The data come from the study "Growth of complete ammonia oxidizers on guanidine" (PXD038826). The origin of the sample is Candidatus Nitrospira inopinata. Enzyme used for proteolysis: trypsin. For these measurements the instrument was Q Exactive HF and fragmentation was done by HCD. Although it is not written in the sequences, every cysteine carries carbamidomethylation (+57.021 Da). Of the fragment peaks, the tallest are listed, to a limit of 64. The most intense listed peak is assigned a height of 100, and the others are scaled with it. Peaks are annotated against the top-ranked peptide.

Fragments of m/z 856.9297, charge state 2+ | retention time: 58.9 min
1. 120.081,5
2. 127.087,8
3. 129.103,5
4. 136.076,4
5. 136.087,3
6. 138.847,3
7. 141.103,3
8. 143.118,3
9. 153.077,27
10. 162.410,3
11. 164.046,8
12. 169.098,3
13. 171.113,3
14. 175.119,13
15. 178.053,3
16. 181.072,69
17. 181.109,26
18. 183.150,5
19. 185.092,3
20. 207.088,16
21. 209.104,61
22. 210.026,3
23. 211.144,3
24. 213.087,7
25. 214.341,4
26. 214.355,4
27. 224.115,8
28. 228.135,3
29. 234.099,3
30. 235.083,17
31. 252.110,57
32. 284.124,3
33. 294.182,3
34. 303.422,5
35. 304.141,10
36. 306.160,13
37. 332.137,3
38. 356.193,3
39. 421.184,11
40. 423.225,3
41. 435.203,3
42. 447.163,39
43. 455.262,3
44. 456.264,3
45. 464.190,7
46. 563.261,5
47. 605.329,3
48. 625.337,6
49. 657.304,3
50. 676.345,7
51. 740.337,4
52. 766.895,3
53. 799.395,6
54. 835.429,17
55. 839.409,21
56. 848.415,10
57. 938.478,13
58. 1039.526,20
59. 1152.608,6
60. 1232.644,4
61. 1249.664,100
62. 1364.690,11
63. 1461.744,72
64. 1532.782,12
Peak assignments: 136.076 immonium Y | 141.103 internal AP-CO | 153.077 a1 | 169.098 internal AP | 175.119 y1 | 181.072 b1 | 183.150 internal PL-CO | 185.092 internal PD-CO | 211.144 internal PL | 213.087 internal PD | 224.115 a2 | 234.099 b2-H2O | 252.110 b2 | 284.124 internal APD | 306.160 y2 | 423.225 internal PDPL | 435.203 y3 | 464.190 b4 | 563.261 y4 | 625.337 y10^2+ | 676.345 y5 | 766.895 y13^2+ | 839.409 y6 | 848.415 prec-NH3^2+ | 938.478 y7 | 1039.526 y8 | 1152.608 y9 | 1232.644 y10-NH3 | 1249.664 y10 | 1364.690 y11 | 1461.744 y12 | 1532.782 y13
Match: (+43.01)-HAPDPLTVYLQEMR [0.90]
Mods: carbamylation on the N-terminus
Calculated monoisotopic mass: 1711.8352 Da
Precursor error: +5.6 ppm
Intensity explained: 64%
Bonds covered: 13 of 13
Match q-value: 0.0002
From protein: Indoleamine 2,3-dioxygenase (NITINOP_1554, A0A0S4KQ16)
Location: 283-296
Measured neutral mass: 1711.845 Da